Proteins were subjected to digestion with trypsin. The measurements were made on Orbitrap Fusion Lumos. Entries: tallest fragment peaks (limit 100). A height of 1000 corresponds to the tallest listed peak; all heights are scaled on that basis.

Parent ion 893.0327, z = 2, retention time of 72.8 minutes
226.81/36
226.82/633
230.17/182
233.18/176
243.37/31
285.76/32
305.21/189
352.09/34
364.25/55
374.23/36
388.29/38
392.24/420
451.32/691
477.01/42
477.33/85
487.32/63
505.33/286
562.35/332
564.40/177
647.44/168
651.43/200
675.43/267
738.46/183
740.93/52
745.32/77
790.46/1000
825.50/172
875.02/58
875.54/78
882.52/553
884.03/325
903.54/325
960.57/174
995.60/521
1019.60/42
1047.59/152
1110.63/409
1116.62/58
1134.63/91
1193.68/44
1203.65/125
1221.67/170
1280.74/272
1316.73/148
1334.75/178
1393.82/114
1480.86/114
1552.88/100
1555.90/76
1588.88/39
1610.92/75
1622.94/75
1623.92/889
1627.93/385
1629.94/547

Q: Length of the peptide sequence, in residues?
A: Length: 12 residues.

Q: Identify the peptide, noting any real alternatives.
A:
1. (tmtpro)-SLGIDIGSSSIK(tmtpro) (0.99)

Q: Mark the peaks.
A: intact tag (305.21) | a1 (364.25) | b1 (392.24) | y1 (451.32) | a2 (477.33) | b2-H2O (487.32) | b2 (505.33) | b3 (562.35) | y2 (564.40) | a4 (647.44) | y3 (651.43) | b4 (675.43) | y4 (738.46) | b5 (790.46) | y5 (825.50) | y6 (882.52) | parent-H2O^2 (884.03) | b6 (903.54) | b7 (960.57) | y7 (995.60) | a8 (1019.60) | b8 (1047.59) | y8 (1110.63) | b9-H2O (1116.62) | b9 (1134.63) | b10-H2O (1203.65) | b10 (1221.67) | y10 (1280.74) | b11-H2O (1316.73) | b11 (1334.75) | y11 (1393.82)

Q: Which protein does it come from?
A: Putative type 4 fimbrial biogenesis protein PilM (pilM, Q6MMP1), residues 105 to 116.

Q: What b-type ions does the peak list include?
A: b1, b2, b3, b4, b5, b6, b7, b8, b9, b10 and b11.

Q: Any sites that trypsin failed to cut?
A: Missed cleavages: none.

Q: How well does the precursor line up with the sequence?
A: The calculated m/z equals 893.0343; accordingly, the error equals -1.8 ppm.